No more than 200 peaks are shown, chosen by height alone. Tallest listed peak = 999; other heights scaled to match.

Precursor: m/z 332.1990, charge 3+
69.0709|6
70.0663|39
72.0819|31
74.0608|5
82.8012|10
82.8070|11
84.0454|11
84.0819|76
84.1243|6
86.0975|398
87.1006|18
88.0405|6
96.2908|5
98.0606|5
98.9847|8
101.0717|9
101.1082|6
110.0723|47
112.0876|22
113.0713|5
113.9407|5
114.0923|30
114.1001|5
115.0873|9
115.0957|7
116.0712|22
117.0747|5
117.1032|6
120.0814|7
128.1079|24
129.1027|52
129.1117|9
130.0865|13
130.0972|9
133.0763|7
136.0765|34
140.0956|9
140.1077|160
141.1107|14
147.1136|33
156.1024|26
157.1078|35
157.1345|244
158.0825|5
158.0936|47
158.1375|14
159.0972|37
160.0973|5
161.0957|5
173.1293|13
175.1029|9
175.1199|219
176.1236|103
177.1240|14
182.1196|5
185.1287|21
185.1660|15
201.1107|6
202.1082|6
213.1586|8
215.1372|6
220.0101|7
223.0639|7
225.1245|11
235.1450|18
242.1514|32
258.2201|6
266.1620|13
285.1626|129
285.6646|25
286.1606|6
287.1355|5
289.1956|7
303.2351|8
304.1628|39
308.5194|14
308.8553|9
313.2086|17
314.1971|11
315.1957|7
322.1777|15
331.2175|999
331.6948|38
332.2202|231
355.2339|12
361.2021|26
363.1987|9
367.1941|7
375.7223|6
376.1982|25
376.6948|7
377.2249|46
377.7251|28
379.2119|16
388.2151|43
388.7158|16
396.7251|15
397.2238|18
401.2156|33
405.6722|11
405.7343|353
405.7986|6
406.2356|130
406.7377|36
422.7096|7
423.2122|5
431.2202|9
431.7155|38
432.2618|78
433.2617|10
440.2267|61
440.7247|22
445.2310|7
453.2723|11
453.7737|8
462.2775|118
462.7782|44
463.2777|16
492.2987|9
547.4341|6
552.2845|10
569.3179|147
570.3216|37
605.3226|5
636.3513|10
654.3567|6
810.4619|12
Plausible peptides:
  ALGK(prop)HKER | 90%
Mods: propionylation on K4
Theoretical neutral mass: 993.5720 Da
Precursor mass error: +3.2 ppm
Bonds covered: 7 of 7
Measured neutral mass: 993.575 Da
Fragment matches: 84.05: E-H2O immonium; 84.08: K-NH3 immonium; 86.10: L/I immonium; 87.10: L/I immonium isotope; 101.11: K immonium; 110.07: H immonium; 112.09: R-NH3 immonium; 157.11: y(1)-H2O; 157.13: a(2); 158.09: y(1)-NH3; 158.14: a(2) isotope; 175.12: y(1); 185.13: b(2); 242.15: b(3); 266.16: int HK; 285.16: y(4)++; 285.66: y(4)++ isotope; 287.14: y(2)-NH3; 304.16: y(2); 308.52: y(7)+++; 308.86: y(7)+++ isotope; 355.23: int LGK(prop); 377.22: y(5)++; 377.73: y(5)++ isotope; 379.21: int GK(prop)H; 396.73: y(6)-H2O++; 397.22: y(6)-NH3++; 405.73: y(6)++; 406.24: y(6)++ isotope; 406.74: y(6)++ 2nd isotope; 432.26: y(3); 433.26: y(3) isotope; 453.27: y(7)-H2O++; 453.77: y(7)-H2O++ isotope; 462.28: y(7)++; 462.78: y(7)++ isotope; 463.28: y(7)++ 2nd isotope; 492.30: int LGK(prop)H; 569.32: y(4); 570.32: y(4) isotope; 810.46: y(6)

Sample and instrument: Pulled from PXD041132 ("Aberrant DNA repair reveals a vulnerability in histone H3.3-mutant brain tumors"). Sample from Homo sapiens. Conditions of this sample: strain: U2OS; material: cells (histone gel bands from total extract). Cleaved with trypsin. Run on Q Exactive HF, fragmented with HCD.